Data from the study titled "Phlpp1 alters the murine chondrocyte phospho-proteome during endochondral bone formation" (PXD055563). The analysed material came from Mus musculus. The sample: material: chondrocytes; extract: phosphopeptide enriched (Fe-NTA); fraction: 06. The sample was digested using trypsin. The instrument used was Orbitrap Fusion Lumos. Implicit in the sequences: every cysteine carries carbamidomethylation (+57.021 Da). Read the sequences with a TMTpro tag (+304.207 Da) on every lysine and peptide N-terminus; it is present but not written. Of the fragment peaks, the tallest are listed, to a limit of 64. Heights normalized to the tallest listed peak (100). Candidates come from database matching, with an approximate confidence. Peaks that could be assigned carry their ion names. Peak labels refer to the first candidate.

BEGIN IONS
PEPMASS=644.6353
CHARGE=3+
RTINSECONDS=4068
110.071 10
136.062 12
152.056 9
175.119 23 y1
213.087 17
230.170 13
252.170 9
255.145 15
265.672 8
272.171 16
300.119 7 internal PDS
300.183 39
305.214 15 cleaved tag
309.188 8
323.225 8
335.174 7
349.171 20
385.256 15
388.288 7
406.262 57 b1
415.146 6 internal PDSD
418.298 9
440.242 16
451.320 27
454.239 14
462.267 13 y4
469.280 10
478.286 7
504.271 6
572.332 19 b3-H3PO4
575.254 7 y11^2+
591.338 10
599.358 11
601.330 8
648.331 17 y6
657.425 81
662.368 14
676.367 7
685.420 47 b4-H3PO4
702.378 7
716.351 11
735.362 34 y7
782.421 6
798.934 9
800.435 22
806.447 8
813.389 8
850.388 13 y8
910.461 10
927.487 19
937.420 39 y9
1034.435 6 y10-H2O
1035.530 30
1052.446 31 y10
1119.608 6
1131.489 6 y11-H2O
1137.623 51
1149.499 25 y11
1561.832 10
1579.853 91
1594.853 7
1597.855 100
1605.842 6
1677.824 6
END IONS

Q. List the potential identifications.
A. TPS(+79.97)LPDSDSGELSSR (confidence 99%)

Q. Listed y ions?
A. y1, y4, y6, y7, y8, y9, y10 and y11.

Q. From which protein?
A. Enhancer of polycomb homolog 1 (Epc1, Q8C9X6), residues 532 to 546.